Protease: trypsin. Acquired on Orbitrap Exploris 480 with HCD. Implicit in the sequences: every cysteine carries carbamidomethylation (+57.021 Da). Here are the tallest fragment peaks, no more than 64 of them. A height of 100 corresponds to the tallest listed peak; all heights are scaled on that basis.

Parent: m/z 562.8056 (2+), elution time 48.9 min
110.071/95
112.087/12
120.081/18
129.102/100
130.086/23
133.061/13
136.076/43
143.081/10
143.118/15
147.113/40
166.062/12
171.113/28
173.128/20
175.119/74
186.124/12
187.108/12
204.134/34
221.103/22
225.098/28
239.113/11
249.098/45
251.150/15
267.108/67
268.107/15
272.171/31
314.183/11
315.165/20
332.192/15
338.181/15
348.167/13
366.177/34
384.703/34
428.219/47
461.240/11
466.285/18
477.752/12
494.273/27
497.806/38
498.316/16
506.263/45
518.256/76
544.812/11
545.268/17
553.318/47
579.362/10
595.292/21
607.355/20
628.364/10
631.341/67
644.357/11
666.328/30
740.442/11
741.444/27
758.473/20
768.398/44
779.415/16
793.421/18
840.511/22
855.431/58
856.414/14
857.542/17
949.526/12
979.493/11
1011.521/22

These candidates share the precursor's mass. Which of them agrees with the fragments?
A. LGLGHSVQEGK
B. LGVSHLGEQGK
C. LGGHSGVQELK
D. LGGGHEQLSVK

Option B. Looking at matched b and y ions, we get 7 for A, 16 for B, 5 for C and 5 for D.

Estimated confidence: 99%
Marked peaks:
* 110.071 = imm. H
* 129.102 = y1-H2O
* 130.086 = y1-NH3
* 143.118 = a2
* 147.113 = y1
* 171.113 = b2
* 186.124 = y2-H2O
* 187.108 = y2-NH3
* 204.134 = y2
* 225.098 = SH internal
* 251.150 = HL internal
* 314.183 = y3-H2O
* 315.165 = y3-NH3
* 332.192 = y3
* 338.181 = SHL internal
* 384.703 = y7²⁺
* 428.219 = y8²⁺
* 477.752 = y9²⁺
* 494.273 = b5
* 506.263 = y10²⁺
* 518.256 = y5
* 579.362 = a6
* 607.355 = b6
* 631.341 = y6
* 768.398 = y7
* 793.421 = b8
* 855.431 = y8
* 1011.521 = y10
Likely co-fragmented peptide: KHQALQAEIAGHEPR/3 at m/z 562.30, with y1 175.119, y2 272.171, y5 595.292, y6 666.328, y7 779.415, y9 979.493